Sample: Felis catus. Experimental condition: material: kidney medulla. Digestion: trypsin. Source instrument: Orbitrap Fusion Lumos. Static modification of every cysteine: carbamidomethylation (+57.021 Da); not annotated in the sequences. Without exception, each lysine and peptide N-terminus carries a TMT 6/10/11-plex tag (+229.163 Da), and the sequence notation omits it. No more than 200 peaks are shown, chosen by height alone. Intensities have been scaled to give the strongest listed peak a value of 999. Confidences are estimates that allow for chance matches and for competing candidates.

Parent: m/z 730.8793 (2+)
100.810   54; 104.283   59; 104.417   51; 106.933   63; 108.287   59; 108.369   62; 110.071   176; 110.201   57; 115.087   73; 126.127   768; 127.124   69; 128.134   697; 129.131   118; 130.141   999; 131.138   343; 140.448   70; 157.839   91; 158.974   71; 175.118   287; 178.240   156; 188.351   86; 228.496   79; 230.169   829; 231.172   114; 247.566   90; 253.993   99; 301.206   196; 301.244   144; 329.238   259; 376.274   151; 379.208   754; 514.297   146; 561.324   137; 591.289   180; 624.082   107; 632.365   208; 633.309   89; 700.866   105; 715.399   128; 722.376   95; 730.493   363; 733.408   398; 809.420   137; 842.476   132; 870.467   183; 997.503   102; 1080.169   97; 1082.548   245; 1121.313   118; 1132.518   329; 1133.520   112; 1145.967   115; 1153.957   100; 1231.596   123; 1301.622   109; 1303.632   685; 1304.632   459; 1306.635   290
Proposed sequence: VTMATHPDGFR, near certain
Formula: C61[13C]4H102N17[15N]O18S
Monoisotopic mass: 1459.7445 Da
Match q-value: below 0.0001
Residues whose order the peaks leave open: T2-M3, P7-D8, G9-F10
Marked peaks:
110.071 Imm-H
126.127 tag reporter
127.124 tag reporter
128.134 tag reporter
129.131 tag reporter
130.141 tag reporter
131.138 tag reporter
175.118 y1
230.169 intact tag
231.172 intact tag M+1
301.244 a1
329.238 b1
379.208 y3
561.324 b3
591.289 y5
632.365 b4
715.399 b5-H2O
733.408 b5
842.476 a6
870.467 b6
1082.548 b8
1132.518 y10
1133.520 y10 M+1